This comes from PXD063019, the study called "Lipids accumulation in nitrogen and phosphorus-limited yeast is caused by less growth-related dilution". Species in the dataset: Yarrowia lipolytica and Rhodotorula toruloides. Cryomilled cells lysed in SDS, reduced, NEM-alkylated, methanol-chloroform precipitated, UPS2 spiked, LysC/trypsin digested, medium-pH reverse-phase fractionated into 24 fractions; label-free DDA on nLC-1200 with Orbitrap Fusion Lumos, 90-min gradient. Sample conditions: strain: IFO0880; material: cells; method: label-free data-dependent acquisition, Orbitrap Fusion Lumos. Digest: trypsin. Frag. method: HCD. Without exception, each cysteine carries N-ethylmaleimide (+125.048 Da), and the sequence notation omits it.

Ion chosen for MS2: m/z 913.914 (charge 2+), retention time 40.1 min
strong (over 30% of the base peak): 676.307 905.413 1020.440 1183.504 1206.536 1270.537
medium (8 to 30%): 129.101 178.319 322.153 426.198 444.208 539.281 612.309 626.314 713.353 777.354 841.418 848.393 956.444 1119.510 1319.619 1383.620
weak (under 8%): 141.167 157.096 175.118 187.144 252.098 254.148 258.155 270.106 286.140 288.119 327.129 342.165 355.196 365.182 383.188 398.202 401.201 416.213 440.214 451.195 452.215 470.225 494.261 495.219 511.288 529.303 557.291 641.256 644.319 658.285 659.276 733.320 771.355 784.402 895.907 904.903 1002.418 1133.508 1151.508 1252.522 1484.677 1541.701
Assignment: GVEGTISYDGATPQEM[+15.9949]R - near certain, 99%
Modified residues: oxidation on M16 | Chemical formula: C75H119N21O30S | Calculated mass: 1825.8152 Da | Intensity explained: 88% | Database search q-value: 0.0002 | Measured neutral mass: 1825.813 Da | Residues whose order the peaks leave open: G1-V2, P13-Q14
Explained peaks: 1270.537 y11+; 676.307 y5+; 1206.536 y11-CH4SO+; 1020.440 y9+; 905.413 y8+; 1183.504 y10+; 777.354 y6+; 612.309 y5-CH4SO+; 1383.620 y12+; 841.418 y8-CH4SO+; 956.444 y9-CH4SO+; 539.281 b6-H2O+; 1119.510 y10-CH4SO+; 426.198 b5-H2O+; 1319.619 y12-CH4SO+; 129.101 a2+; 713.353 y6-CH4SO+; 444.208 b5+; 848.393 y7+; 626.314 b7-H2O+; 322.153 y2+; 416.213 a5+; 398.202 internal-ATPQ; 270.106 internal-EGT-H2O; 157.096 b2+; 1541.701 y14+; 1252.522 y11-H2O+; 175.118 y1+; 451.195 y3+; 1002.418 y9-H2O+; 288.119 internal-EGT; 286.140 b3+; 771.355 y14++; 557.291 b6+; 904.903 prec-H2O++; 1484.677 y13+; 644.319 b7+; 1133.508 b12-H2O+; 1151.508 b12+; 258.155 y2-CH4SO+; 659.276 y5-NH3+; 401.201 internal-EGTI